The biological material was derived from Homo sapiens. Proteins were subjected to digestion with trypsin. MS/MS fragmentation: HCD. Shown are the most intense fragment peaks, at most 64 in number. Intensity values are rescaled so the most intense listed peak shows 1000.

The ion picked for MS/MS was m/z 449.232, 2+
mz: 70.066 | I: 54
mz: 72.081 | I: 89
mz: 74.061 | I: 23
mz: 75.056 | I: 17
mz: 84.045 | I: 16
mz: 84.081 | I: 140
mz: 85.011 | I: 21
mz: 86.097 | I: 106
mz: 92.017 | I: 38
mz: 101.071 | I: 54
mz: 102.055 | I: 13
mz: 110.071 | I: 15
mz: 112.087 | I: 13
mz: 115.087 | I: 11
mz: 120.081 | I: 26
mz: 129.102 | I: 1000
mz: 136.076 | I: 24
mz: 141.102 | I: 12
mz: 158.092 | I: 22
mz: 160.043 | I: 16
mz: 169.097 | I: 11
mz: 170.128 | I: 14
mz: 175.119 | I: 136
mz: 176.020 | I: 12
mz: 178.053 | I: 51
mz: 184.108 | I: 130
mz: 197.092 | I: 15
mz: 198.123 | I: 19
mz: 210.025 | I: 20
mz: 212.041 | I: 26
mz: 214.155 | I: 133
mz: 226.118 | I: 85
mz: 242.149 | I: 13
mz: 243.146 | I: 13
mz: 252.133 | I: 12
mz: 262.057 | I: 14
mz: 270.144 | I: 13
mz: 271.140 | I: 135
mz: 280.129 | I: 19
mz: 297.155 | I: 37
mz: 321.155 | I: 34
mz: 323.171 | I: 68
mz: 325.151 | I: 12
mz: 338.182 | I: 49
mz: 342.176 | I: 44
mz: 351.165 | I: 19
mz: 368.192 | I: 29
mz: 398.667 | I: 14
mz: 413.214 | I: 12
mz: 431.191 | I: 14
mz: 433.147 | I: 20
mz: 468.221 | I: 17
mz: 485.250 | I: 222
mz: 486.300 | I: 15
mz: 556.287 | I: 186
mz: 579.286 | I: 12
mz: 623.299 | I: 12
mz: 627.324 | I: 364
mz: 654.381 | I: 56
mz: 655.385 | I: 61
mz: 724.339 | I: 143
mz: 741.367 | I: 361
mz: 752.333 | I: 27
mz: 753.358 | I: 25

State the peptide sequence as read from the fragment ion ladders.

The precursor m/z of 449.232 at charge 2+ translates to a neutral mass of 896.449 Da.

y series, read from the C-terminus, beginning at water plus a proton (19.018):
y1 175.119: +156.101 = R
y2 338.182: +163.063 = Y
y3 485.250: +147.068 = F
y4 556.287: +71.037 = A
y5 627.324: +71.037 = A
y6 741.367: +114.043 = N
Gap from the last y ion to MH+: 156.09 = V with the terminal +57.02

b series (read from the N-terminus; start 1.007, a proton):
b2 271.140: +270.133 = a gap that could be N + R
b3 342.176: +71.036 = A
b4 413.214: +71.038 = A
Going from the last b ion to the whole peptide (MH+ minus water): 466.23 = a gap that this step does not resolve

Record: peptide (cam)-VNAAFYR, matched; mass 896.450 Da, calculated.

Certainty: strong
Peak annotations:
175.12	y1
338.18	y2
485.25	y3
556.29	y4
627.32	y5
741.37	y6
271.14	b2
342.18	b3
413.21	b4
158.09	y1-NH3
321.16	y2-NH3
468.22	y3-NH3
724.34	y6-NH3
325.15	b3-NH3
129.10	a1
243.15	a2
72.08	V immonium
112.09	R-NH3 immonium
120.08	F immonium
136.08	Y immonium